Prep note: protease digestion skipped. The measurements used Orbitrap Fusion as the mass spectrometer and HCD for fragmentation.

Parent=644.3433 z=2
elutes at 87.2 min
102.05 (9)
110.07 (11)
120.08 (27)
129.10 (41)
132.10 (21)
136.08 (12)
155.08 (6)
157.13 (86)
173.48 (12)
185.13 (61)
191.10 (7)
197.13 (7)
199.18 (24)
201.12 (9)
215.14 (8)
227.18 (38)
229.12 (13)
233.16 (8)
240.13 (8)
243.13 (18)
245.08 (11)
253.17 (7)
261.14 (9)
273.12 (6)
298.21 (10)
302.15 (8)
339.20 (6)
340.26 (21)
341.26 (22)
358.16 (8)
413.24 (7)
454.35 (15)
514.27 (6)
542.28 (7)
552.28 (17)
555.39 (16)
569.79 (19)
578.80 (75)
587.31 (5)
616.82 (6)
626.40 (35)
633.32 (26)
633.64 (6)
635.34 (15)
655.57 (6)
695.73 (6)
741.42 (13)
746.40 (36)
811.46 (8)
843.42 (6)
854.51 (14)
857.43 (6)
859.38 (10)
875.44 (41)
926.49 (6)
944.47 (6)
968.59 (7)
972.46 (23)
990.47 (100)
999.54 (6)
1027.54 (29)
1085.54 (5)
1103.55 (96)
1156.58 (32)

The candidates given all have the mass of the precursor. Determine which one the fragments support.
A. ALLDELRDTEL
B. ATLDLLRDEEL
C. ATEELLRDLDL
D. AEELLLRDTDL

A, namely ALLDELRDTEL. A count of matched b and y ions gives 18 for A, 6 for B, 3 for C and 4 for D.

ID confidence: near certain, 99%
Peaks accounted for: y8 990.47, y9 1103.55, a2 157.13, b10^2 578.80, b2 185.13, y7 875.44, LL internal 227.18, y6 746.40, b10 1156.58, b9 1027.54, y5 633.32, LL-CO internal 199.18, y8-H2O 972.46, y1 132.10, b10-H2O^2 569.79, y2-H2O 243.13, y9^2 552.28, prec-H2O^2 635.34, LD internal 229.12, DE internal 245.08, b3 298.21, y2 261.14, LD-CO internal 201.12, Imm-E 102.05, LDE internal 358.16, b7 811.46, b4 413.24, b5 542.28, b8 926.49, a9 999.54, b9^2 514.27, y7-H2O 857.43, y9-H2O 1085.54